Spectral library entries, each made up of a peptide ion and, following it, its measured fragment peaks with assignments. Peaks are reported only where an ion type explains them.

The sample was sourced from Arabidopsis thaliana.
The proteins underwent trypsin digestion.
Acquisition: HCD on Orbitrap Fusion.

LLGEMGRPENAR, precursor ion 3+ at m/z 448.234
913.431(5)(y(8)-NH3) 782.398(10)(y(7)-NH3)
615.307(42)(y(11)²⁺) 586.295(17)(y(5))
558.765(100)(y(10)²⁺) 550.251(4)(y(10)-NH3²⁺)
549.762(2)(y(10)-H2O²⁺) 530.254(5)(y(9)²⁺)
465.733(16)(y(8)²⁺) 457.219(1)(y(8)-NH3²⁺)
360.199(4)(y(3)) 345.173(1)(int MGR)
293.653(2)(y(5)²⁺) 227.175(5)(b(2))
199.180(23)(a(2)) 187.071(4)(int GE)
175.119(8)(y(1)) 171.113(2)(int LG)
159.077(3)(int GE-CO) 158.093(1)(y(1)-NH3)
112.087(2)(Imm-R-NH3) 104.052(4)(Imm-M)
Confidence: 99%

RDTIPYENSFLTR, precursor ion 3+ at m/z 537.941
1126.568(11)(y(9)) 875.428(15)(b(7))
866.433(17)(y(7)) 847.433(11)(a(7))
746.386(21)(b(6)) 737.394(31)(y(6))
720.369(10)(y(6)-NH3) 718.391(14)(a(6))
623.351(19)(y(5)) 536.318(14)(y(4))
486.268(100)(b(4)) 458.273(22)(a(4))
389.251(15)(y(3)) 373.185(19)(b(3))
292.163(11)(b(5)²⁺) 276.166(10)(y(2))
175.119(11)(y(1)) 136.075(10)(Imm-Y)
120.081(13)(Imm-F)
Confidence: 99%

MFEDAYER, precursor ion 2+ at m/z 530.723
929.416(51)(y(7)) 782.345(100)(y(6))
765.323(2)(y(6)-NH3) 764.334(12)(y(6)-H2O)
653.300(52)(y(5)) 636.273(2)(y(5)-NH3)
538.271(45)(y(4)) 467.233(9)(y(3))
465.211(1)(y(7)²⁺) 463.190(1)(int FEDA)
450.205(3)(y(3)-NH3) 408.167(2)(b(3))
392.152(3)(int FED) 316.119(3)(int EDA)
304.166(5)(y(2)) 293.118(2)(int YE)
287.139(3)(y(2)-NH3) 279.121(16)(b(2))
277.123(6)(int FE) 251.125(98)(a(2))
249.127(7)(int FE-CO) 245.081(14)(int ED)
217.085(3)(int ED-CO) 175.121(20)(y(1))
158.095(3)(y(1)-NH3) 136.077(7)(Imm-Y)
120.082(24)(Imm-F) 104.054(41)(Imm-M)
102.056(5)(Imm-E) 88.040(2)(Imm-D)
84.045(2)(Imm-E-H2O)
Confidence: 99%

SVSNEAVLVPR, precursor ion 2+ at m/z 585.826
984.542(100)(y(9)) 967.517(12)(y(9)-NH3)
966.535(4)(y(9)-H2O) 897.511(21)(y(8))
783.469(37)(y(7)) 765.463(3)(y(7)-H2O)
687.323(2)(b(7)) 669.314(3)(b(7)-H2O)
654.428(80)(y(6)) 583.391(55)(y(5))
571.237(5)(b(6)-NH3) 570.251(6)(b(6)-H2O)
517.223(5)(b(5)) 500.198(5)(b(5)-NH3)
499.211(4)(b(5)-H2O) 484.323(63)(y(4))
414.198(3)(int NEAV) 402.162(11)(int SNEA)
371.240(26)(y(3)) 371.157(4)(b(4)-NH3)
370.171(3)(b(4)-H2O) 331.125(15)(int SNE)
315.128(4)(int NEA) 313.114(2)(int SNE-H2O)
284.195(3)(int AVL) 274.139(6)(b(3))
272.172(52)(y(2)) 256.129(3)(b(3)-H2O)
255.145(14)(y(2)-NH3) 254.162(2)(y(2)-H2O)
244.091(5)(int NE) 216.096(1)(int NE-CO)
202.082(18)(int SN) 187.108(36)(b(2))
184.071(2)(int SN-H2O) 175.119(10)(y(1))
174.086(2)(int SN-CO) 159.113(100)(a(2))
157.108(1)(y(1)-H2O) 87.055(3)(Imm-N)
86.096(2)(Imm-L/I)
Confidence: 99%

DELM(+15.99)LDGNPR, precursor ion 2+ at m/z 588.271
867.463(4)(y(8)-CH4SO) 818.389(23)(y(7))
754.383(25)(y(7)-CH4SO) 671.346(71)(y(6))
558.263(58)(y(5)) 505.197(11)(b(4))
487.187(6)(b(4)-H2O) 466.235(5)(y(8)²⁺)
443.236(56)(y(4)) 409.693(4)(y(7)²⁺)
386.213(4)(y(3)) 377.698(6)(y(7)-CH4SO²⁺)
376.155(4)(int M(+15.99)LD) 369.187(4)(y(3)-NH3)
358.161(46)(b(3)) 340.149(7)(b(3)-H2O)
330.166(5)(a(3)) 272.172(30)(y(2))
261.126(20)(int LM(+15.99)) 255.145(14)(y(2)-NH3)
245.076(100)(b(2)) 233.132(7)(int LM(+15.99)-CO)
229.118(14)(int LD) 217.082(46)(a(2))
201.122(4)(int LD-CO) 175.119(11)(y(1))
86.096(26)(Imm-L/I)
Confidence: 99%